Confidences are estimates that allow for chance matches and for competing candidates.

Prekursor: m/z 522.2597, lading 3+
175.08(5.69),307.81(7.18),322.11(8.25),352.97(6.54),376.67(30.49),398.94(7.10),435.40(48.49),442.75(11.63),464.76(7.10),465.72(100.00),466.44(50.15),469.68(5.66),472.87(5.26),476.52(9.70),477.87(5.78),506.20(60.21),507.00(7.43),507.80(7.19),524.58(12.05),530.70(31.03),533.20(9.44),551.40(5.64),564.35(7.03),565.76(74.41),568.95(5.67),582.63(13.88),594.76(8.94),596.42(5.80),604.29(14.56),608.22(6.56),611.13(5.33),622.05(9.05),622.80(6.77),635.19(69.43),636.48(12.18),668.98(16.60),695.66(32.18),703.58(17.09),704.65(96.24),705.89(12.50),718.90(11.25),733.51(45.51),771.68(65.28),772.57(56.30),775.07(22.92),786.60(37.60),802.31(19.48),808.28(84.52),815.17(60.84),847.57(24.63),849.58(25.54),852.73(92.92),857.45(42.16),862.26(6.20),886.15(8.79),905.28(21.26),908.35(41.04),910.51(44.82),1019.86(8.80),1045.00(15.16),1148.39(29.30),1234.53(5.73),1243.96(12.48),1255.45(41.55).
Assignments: y1 = 175.08, y2 = 322.11, y3 = 435.40, y7^2+ = 465.72, y8^2+ = 530.70, y9^2+ = 594.76, b2 = 506.20, b3 = 635.19, b5 = 862.26, b7^2+ = 565.76, b8^2+ = 622.05, b9^2+ = 695.66
Interpretation: (+229.16)-FEELNMDLFR plus a sodium ion in place of a proton (+21.982 Da), site not determined, highly likely
Protein: Endoplasmic reticulum chaperone BiP (HSPA5, P11021)
Protein positions: 327-336
Protein's organism: Homo sapiens

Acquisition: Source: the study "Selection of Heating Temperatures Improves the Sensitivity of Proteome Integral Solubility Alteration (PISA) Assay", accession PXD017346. The biological source of the sample is Homo sapiens. Recorded for this sample: material: cell line lysate. Proteolytic enzyme: trypsin. Spectra were recorded on Orbitrap Fusion using CID fragmentation. Fragment m/z values are accurate only to about 0.5.